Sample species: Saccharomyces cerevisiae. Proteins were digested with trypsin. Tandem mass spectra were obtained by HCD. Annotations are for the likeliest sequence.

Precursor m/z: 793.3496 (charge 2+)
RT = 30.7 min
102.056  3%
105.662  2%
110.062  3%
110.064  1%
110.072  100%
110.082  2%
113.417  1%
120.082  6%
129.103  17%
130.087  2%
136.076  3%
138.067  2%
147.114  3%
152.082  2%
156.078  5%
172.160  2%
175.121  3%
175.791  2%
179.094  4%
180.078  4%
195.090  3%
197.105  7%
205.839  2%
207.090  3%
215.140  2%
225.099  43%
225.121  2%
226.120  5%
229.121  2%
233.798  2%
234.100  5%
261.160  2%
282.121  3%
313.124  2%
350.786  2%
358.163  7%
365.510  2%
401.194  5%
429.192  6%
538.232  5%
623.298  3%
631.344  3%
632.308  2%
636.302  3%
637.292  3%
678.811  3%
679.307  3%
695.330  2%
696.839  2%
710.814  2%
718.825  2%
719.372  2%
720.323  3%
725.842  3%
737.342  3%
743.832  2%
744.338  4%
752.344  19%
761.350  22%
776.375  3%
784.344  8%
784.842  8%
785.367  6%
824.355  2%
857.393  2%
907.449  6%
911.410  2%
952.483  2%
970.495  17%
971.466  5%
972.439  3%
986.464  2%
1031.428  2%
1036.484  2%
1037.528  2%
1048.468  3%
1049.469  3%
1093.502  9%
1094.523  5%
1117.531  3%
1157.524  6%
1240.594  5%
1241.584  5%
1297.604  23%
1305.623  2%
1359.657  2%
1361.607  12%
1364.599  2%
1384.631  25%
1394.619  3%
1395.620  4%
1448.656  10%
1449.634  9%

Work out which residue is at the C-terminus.
Residue: phenylalanine (F).

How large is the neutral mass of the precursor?
That works out to 1584.685 Da: (m/z − 1.00728) × 2.

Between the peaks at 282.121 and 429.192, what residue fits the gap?
Gap of 147.071 observed, consistent with residue mass 147.068 for phenylalanine (F).

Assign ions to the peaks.
immonium H	110.072
b2	225.099
y12-64	1384.631
y11-64	1297.604
precursor-64^2	761.350
y11	1361.607
y12	1448.656
precursor-17^2	784.842
precursor-18^2	784.344
a2	197.105
y7-64	907.449
immonium F	120.082
y9	1157.524
b4	429.192
y4	538.232
y7	971.466
a4	401.194
b3	282.121
b11^2	637.292
b9 13C	1049.469
b2-18	207.090
b9	1048.468
immonium Y	136.076
immonium E	102.056
y6	857.393
b12^2	710.814
y2	313.124
b9-17	1031.428

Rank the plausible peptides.
1) HSGFGENYRPQM(ox)F (prob. 0.99)

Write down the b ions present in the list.
b2, b3, b4, b9, b11 and b12.

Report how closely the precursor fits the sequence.
A theoretical m/z of 793.3463 puts the error at +4.2 ppm.

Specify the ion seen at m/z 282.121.
m/z 282.121 represents b3, namely the first 3 residues (HSG), charge 1+.

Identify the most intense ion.
mz=110.072; ion=immonium H; description=the immonium ion of histidine